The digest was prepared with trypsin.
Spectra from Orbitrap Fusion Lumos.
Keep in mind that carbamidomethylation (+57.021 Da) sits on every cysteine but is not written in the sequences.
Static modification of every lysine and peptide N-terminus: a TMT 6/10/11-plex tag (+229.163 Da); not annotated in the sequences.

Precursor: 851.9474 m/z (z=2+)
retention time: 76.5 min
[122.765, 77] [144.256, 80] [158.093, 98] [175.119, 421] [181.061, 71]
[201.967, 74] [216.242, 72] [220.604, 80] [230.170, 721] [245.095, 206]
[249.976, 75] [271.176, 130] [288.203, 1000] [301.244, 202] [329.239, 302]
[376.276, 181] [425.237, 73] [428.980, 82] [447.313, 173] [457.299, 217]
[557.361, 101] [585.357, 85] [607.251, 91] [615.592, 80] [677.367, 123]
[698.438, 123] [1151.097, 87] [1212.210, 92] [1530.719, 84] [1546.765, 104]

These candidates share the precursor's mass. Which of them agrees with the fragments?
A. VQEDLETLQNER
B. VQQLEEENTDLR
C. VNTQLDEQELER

Candidate B, VQQLEEENTDLR.

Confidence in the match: 99%
Fragment assignments:
- 175.119: y1
- 288.203: y2
- 329.239: b1
- 457.299: b2
- 585.357: b3
- 698.438: b4
- 158.093: y1-NH3
- 271.176: y2-NH3
- 301.244: a1
- 557.361: a3
- 230.170: intact tag